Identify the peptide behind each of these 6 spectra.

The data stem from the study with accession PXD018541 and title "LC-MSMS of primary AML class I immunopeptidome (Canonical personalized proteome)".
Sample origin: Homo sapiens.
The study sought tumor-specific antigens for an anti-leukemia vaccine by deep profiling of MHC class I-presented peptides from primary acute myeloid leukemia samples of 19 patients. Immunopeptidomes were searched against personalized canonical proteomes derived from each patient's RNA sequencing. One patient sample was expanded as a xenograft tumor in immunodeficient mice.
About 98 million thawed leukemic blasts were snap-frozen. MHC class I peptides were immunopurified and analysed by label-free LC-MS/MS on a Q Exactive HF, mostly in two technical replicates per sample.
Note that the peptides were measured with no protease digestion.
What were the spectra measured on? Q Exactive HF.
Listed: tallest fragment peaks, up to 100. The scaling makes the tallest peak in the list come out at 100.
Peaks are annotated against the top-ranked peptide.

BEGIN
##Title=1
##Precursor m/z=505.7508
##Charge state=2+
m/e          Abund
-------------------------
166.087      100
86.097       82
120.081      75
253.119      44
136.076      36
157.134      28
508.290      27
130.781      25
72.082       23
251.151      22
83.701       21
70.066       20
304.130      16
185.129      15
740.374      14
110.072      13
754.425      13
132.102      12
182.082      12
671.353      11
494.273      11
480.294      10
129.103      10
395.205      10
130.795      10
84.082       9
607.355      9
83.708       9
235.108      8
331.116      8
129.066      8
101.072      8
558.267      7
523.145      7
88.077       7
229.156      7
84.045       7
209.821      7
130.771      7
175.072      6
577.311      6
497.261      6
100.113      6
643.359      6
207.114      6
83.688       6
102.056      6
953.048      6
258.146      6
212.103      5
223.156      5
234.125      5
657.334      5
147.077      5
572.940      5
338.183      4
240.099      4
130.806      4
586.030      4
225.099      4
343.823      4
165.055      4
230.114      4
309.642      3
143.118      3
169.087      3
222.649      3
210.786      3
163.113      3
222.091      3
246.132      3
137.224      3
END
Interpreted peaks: 166.087 = y1 +F | 253.119 = y2 +S | 251.151 = b2 +IH | 338.183 = b3 +S | 395.205 = b4 +G | 508.290 = b5 +L | 671.353 = b6 +Y | 235.108 = y2-18 | 740.374 = b7-18 | 223.156 = a2 | 480.294 = a5 | 643.359 = a6 | 147.077 = internal SS-28 | 175.072 = internal SS | 225.099 = internal HS | 258.146 = internal SGL | 86.097 = immonium L/I | 110.072 = immonium H | 120.081 = immonium F | 136.076 = immonium Y
Sequence: IHSGLYSSF (confidence 99%)
PTMs: none; Chemical formula: C47H67N11O14; Observed mass: 1009.487 Da; Stretches of unproven order: I1-H2

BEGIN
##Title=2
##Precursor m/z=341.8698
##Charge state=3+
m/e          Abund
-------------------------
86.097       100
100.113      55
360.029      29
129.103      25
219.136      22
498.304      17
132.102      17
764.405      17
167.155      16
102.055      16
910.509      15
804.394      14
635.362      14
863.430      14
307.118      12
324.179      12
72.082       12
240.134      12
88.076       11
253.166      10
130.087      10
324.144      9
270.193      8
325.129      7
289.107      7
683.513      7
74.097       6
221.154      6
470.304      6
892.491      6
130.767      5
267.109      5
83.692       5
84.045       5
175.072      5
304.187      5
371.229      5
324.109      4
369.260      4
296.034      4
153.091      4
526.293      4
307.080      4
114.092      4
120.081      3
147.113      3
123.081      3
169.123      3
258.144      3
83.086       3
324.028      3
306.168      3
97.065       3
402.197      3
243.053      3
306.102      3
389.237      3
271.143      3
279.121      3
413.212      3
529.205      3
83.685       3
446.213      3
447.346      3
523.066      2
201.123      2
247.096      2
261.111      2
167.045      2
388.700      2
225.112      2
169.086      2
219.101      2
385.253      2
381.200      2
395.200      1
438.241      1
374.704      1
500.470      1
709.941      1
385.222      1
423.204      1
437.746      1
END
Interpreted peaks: 132.102 = y1 +L | 389.237 = y3 +EK | 526.293 = y4 +H | 910.509 = y7 +RVE | 270.193 = b2 +LR | 369.260 = b3 +V | 498.304 = b4 +E | 635.362 = b5 +H | 764.405 = b6 +E | 892.491 = b7 +K | 114.092 = y1-18 | 371.229 = y3-18 | 253.166 = b2-17 | 437.746 = b7-18^2 | 438.241 = b7-17^2 | 385.222 = internal RVE | 395.200 = internal HEK | 72.082 = immonium V | 84.045 = immonium E-18 | 86.097 = immonium L/I | 102.055 = immonium E
Sequence: LRVEHEKL (confidence 99%)
PTMs: none; Chemical formula: C45H78N14O13; Protein: Kinesin-1 heavy chain (KIF5B, P33176); Position in protein: 747-754; Organism: Homo sapiens; Observed mass: 1022.588 Da; Stretches of unproven order: none

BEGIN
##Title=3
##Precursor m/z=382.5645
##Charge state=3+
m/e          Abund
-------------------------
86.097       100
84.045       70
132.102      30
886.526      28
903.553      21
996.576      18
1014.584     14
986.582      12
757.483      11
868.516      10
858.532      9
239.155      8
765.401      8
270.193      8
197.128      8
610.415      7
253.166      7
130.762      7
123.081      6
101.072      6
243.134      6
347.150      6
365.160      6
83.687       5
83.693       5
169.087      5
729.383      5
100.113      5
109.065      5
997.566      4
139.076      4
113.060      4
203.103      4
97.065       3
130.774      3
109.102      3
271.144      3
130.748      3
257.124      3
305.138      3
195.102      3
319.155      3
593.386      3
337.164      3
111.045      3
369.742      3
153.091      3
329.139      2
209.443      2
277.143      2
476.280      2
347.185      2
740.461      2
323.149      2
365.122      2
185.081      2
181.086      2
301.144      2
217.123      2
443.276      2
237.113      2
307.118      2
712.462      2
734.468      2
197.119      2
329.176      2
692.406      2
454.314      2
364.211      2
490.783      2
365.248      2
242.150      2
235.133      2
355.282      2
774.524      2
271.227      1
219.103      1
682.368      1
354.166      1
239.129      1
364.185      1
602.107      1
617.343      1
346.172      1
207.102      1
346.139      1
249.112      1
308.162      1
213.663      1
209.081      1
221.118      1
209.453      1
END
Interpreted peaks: 132.102 = y1 +L | 270.193 = b2 +LR | 454.314 = b4 +LA | 610.415 = b5 +R | 757.483 = b6 +F | 886.526 = b7 +E | 1014.584 = b8 +Q | 242.150 = y2-18 | 243.134 = y2-17 | 253.166 = b2-17 | 593.386 = b5-17 | 740.461 = b6-17 | 868.516 = b7-18 | 996.576 = b8-18 | 997.566 = b8-17 | 355.282 = a3 | 858.532 = a7 | 84.045 = immonium E-18 | 86.097 = immonium L/I | 101.072 = immonium Q
Sequence: LRLARFEQL (confidence 99%)
PTMs: none; Chemical formula: C52H88N16O13; Protein: Pre-mRNA-splicing factor SYF1 (XAB2, Q9HCS7); Position in protein: 329-337; Organism: Homo sapiens; Observed mass: 1144.672 Da; Stretches of unproven order: L1-R2, L3-A4

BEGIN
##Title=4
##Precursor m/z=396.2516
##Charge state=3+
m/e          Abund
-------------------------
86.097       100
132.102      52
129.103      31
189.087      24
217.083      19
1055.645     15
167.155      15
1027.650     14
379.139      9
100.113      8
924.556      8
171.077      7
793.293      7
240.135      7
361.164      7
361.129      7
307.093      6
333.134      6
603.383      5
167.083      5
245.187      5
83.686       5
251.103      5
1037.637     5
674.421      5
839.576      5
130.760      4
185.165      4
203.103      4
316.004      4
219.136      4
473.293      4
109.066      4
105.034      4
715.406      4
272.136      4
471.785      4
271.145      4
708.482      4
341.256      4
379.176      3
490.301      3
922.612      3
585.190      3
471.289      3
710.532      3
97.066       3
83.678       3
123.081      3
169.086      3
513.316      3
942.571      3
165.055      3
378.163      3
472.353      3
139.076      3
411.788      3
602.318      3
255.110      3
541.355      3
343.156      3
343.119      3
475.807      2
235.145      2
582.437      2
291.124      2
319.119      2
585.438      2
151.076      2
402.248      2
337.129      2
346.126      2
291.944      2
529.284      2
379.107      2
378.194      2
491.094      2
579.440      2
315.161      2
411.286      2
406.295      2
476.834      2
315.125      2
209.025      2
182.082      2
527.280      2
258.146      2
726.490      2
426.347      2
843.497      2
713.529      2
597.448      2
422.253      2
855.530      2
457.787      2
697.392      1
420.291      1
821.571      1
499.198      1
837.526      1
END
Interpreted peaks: 132.102 = y1 +L | 245.187 = y2 +I | 472.353 = y4 +KV | 585.438 = y5 +I | 713.529 = y6 +K | 217.083 = b2 +SE | 346.126 = b3 +E | 602.318 = b5 +KK | 715.406 = b6 +I | 843.497 = b7 +K | 422.253 = b7^2 | 942.571 = b8 +V | 471.785 = b8^2 | 1055.645 = b9 +I | 476.834 = y8-18^2 | 541.355 = y9-18^2 | 697.392 = b6-18 | 924.556 = b8-18 | 1037.637 = b9-18 | 189.087 = a2 | 1027.650 = a9 | 240.135 = internal EK-18 | 258.146 = internal EK | 341.256 = internal IKV | 86.097 = immonium L/I
Sequence: SEEKKIKVIL (confidence 99%)
PTMs: none; Chemical formula: C54H99N13O16; Protein: Tyrosine-protein kinase JAK1 (JAK1, P23458); Position in protein: 612-621; Organism: Homo sapiens; Observed mass: 1185.733 Da; Stretches of unproven order: S1-E2

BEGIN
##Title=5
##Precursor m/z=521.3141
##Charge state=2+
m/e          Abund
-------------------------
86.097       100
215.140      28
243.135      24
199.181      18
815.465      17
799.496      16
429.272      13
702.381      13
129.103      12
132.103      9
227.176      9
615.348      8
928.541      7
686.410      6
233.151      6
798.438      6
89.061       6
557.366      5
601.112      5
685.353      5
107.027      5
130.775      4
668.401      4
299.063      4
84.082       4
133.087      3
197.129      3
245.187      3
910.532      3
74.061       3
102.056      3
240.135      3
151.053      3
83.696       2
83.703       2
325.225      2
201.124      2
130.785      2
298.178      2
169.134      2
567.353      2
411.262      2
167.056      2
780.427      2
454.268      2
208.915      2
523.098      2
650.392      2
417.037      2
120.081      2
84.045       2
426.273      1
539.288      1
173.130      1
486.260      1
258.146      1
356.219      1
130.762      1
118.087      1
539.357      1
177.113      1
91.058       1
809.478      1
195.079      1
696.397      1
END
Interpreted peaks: 132.103 = y1 +L | 233.151 = y2 +T | 429.272 = y4 +PV | 557.366 = y5 +K | 686.410 = y6 +E | 799.496 = y7 +L | 928.541 = y8 +E | 243.135 = b2 +IE | 356.219 = b3 +L | 809.478 = b7 | 910.532 = b8 +T | 411.262 = y4-18 | 539.357 = y5-18 | 668.401 = y6-18 | 298.178 = b5-18^2 | 215.140 = a2 | 169.134 = internal PV-28 | 173.130 = internal VT-28 | 197.129 = internal PV | 201.124 = internal VT | 240.135 = internal EK-18 | 258.146 = internal EK | 325.225 = internal KPV | 426.273 = internal KPVT | 454.268 = internal EKPV | 74.061 = immonium T | 84.045 = immonium E-18 | 84.082 = immonium K-17 | 86.097 = immonium L/I | 102.056 = immonium E
Sequence: IELEKPVTL (confidence 99%)
PTMs: none; Chemical formula: C48H84N10O15; Protein: Signal-transducing adaptor protein 1 (STAP1, Q9ULZ2); Position in protein: 238-246; Organism: Homo sapiens; Observed mass: 1040.614 Da; Stretches of unproven order: P6-V7

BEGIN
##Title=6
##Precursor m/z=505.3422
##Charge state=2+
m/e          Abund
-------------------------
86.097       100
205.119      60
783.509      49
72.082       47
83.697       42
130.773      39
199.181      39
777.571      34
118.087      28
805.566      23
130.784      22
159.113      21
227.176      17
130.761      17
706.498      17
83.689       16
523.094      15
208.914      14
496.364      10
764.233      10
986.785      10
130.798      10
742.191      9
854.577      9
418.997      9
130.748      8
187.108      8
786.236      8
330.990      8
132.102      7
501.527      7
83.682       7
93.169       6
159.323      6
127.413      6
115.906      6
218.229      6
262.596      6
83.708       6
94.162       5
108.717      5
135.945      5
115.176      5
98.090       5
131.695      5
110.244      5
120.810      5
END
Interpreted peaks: 118.087 = y1 +V | 205.119 = y2 +S | 783.509 = y7 | 227.176 = b2 +IL | 496.364 = b4 +IR | 706.498 = b6 +PL | 805.566 = b7 +V | 187.108 = y2-18 | 199.181 = a2 | 777.571 = a7 | 72.082 = immonium V | 86.097 = immonium L/I
Sequence: ILIRPLVSV (confidence 99%)
PTMs: none; Chemical formula: C48H88N12O11; Protein: Iron-sulfur clusters transporter ABCB7, mitochondrial (ABCB7, O75027); Position in protein: 26-34; Organism: Homo sapiens; Observed mass: 1008.670 Da; Stretches of unproven order: I3-R4, P5-L6